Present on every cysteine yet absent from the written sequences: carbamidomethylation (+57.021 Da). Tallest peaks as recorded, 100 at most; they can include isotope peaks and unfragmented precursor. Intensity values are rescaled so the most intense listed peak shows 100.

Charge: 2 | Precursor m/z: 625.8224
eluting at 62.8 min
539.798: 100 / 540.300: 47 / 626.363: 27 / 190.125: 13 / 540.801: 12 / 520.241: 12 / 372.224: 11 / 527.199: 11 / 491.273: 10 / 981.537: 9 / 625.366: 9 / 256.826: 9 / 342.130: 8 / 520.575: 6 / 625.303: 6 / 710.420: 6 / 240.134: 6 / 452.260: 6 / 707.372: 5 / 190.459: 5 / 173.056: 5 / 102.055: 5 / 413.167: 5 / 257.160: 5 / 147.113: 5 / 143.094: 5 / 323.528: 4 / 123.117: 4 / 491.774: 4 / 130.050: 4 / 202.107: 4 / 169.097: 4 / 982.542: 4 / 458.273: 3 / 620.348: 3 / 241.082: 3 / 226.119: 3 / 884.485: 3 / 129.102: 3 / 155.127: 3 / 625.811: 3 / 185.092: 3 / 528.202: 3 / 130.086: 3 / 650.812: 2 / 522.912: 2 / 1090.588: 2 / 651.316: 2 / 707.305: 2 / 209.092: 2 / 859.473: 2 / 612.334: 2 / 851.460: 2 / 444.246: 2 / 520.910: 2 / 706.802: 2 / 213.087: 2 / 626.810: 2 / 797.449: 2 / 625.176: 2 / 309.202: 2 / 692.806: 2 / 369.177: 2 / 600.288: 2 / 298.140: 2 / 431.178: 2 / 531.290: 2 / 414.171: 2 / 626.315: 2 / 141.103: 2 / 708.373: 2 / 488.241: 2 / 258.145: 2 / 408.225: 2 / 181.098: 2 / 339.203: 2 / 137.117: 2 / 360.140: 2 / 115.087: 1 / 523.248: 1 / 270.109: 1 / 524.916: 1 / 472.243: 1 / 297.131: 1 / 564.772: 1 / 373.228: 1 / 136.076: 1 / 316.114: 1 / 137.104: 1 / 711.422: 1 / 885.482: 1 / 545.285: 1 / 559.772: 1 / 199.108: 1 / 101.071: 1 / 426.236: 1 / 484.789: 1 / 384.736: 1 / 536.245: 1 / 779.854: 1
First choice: [+43.0058]-EPPSSPLQPQK, 99%
Modified residues: carbamylation on the N-terminus; Chemical formula: C54H87N15O19; Theoretical neutral mass: 1249.6303 Da; Matched intensity: 51%; Backbone bonds with an ion: 7 of 10; Protein match: La-related protein 4B (LARP4B, Q92615); Position in protein: 660-670; Measured neutral mass: 1249.630 Da
Fragment ions: 147.113 (y1 +K) | 372.224 (y3 +PQ) | 710.420 (y6 +PLQ) | 797.449 (y7 +S) | 884.485 (y8 +S) | 981.537 (y9 +P) | 491.273 (y9 2+) | 539.798 (y10 2+ +P) | 173.056 (b1 +[+43.0058]-E) | 270.109 (b2 +P) | 129.102 (y1-H2O) | 130.086 (y1-NH3) | 257.160 (y2-H2O) | 258.145 (y2-NH3) | 531.290 (y10-NH3 2+) | 185.092 (PS internal) | 226.119 (QP internal) | 339.203 (PLQ internal) | 369.177 (PPSS internal) | 426.236 (SPLQ internal) | 101.071 (immonium Q) | 102.055 (immonium E) | 373.228 (y3 iso1) | 491.774 (y9 2+ iso1) | 540.300 (y10 2+ iso1) | 540.801 (y10 2+ iso2) | 711.422 (y6 iso1) | 885.482 (y8 iso1) | 982.542 (y9 iso1)

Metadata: The sample was sourced from Homo sapiens. Sample details: material: cells; strain: 143B.TK- and its rho0 derivative (mixed); method: SILAC labelling, Q Exactive; silac mix: rho0 cells versus parental 143B.TK- cells. Protease: trypsin. The spectra were recorded with HCD fragmentation.